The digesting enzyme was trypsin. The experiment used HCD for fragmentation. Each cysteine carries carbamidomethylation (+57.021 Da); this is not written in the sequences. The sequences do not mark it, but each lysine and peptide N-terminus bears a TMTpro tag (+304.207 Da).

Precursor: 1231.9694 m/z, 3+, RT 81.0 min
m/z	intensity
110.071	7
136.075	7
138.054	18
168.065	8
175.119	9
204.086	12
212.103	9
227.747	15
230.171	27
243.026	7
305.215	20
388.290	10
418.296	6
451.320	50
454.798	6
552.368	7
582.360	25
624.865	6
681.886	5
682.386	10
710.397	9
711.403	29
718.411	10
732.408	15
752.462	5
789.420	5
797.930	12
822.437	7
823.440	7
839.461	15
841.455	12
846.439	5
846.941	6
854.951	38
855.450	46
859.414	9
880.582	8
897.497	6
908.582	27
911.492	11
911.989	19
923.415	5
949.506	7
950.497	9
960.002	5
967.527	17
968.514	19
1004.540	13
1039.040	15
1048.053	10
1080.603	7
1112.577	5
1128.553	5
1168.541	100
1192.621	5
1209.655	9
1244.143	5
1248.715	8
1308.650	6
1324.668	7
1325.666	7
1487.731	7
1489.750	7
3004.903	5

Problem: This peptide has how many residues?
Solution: 24 residues long.

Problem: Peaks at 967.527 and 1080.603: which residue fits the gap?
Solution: The gap comes to 113.076. The residue that fits is leucine or isoleucine (L/I), residue mass 113.084.

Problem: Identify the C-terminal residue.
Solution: Lysine, written K.

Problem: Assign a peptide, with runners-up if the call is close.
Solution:
1) NGKPENNTMNINASIYDEIQQEMK	very high

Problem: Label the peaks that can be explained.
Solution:
y1 451.32
y2 582.36
y3 711.40
y4 839.46
y5 967.53
y6 1080.60
y7 1209.66
y8 1324.67
y9 1487.73
b3 908.58
b3^2 454.80
b6 1248.72
b6^2 624.87
b7^2 681.89
b8^2 732.41
b9^2 797.93
b10^2 854.95
b11^2 911.49
b12^2 968.51
y4-17 822.44
y5-18 949.51
y5-17 950.50
y7-17 1192.62
b9-17^2 789.42
b10-17^2 846.44
b12-17^2 960.00
b14-17^2 1039.04
a3 880.58
imm(Y) 136.08
whole tag 305.22
y4-17 M+1 823.44
b10-17^2 M+1 846.94
b10^2 M+1 855.45
b11^2 M+1 911.99
y8 M+1 1325.67

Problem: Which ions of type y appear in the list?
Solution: y1, y2, y3, y4, y5, y6, y7, y8 and y9.

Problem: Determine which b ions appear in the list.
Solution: b3, b6, b7, b8, b9, b10, b11 and b12.

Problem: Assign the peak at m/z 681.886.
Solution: m/z 681.886 is labelled b7^2, which refers to the first 7 residues (NGKPENN), charge 2+.

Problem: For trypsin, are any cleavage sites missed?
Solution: None.